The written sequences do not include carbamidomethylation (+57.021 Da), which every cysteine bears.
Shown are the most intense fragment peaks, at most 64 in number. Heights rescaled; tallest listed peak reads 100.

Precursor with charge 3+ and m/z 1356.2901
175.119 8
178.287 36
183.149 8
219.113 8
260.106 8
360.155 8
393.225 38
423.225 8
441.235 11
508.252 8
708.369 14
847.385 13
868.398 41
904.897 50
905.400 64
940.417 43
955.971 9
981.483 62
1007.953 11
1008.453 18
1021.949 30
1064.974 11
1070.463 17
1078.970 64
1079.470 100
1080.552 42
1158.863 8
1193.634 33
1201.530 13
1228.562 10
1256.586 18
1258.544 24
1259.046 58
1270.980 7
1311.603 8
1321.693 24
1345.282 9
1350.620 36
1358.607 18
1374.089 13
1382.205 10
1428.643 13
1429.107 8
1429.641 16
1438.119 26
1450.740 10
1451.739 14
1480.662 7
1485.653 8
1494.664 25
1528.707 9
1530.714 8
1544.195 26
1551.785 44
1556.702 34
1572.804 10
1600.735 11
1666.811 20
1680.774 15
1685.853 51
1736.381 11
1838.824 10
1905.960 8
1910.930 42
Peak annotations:
y1 175.119
y3 393.225
y4 508.252
y6 708.369
y7 868.398
y8 981.483
y9 1080.552
y10 1193.634
y11 1321.693
y12 1450.740
y13 1551.785
y14 1666.811
y16 1910.930
y16++ 955.971
b2 219.113
b10 1228.562
b12 1428.643
b13 1556.702
b14++ 847.385
b15++ 904.897
b16++ 940.417
b17++ 1021.949
b18++ 1078.970
b21++ 1258.544
y22-NH3++ 1311.603
b18-NH3++ 1070.463
b24-NH3++ 1429.107
b25-NH3++ 1485.653
a13 1528.707
prec-NH3+++ 1350.620
int PFD 360.155
b15++ iso1 905.400
b18++ iso1 1079.470
b21++ iso1 1259.046
b12 iso1 1429.641
y12 iso1 1451.739
Putative peptide: FALFDDERYAEAQHDAYNPFDTEQLVICSLDFAR
P(correct): 0.99
Calculated mass: 4065.8479 Da; Precursor error: +0.1 ppm; Matched intensity: 71%; Cleavages seen: 21 of 33; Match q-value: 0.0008; Protein: RNA polymerase-associated protein RapA (rapA, P60241)

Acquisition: Sample species: Escherichia coli. The study develops and validates false-discovery-rate estimation for protein-protein interactions identified by crosslinking mass spectrometry in E. coli. In this dataset, complexes affinity-purified from E. coli K12 strains with endogenously SPA-tagged RpoB, NusG or YacL were crosslinked with the photoactivatable crosslinker sulfo-SDA. Crosslinked peptides were separated by size exclusion and acquired per fraction in duplicate injections to map the binding site of YacL on RNA polymerase. Recorded for this sample: run type: fraction series; strain: K12; material: affinity pull-down eluate from cell lysate; genotype: SPA-tagged nusG; treatment: anti-FLAG pull-down, bait NusG; extract: sulfo-SDA crosslinked tryptic peptides, peptide size exclusion fraction; fraction: SEC fraction 05. Digested with trypsin. Acquisition instrument: Orbitrap Fusion Lumos.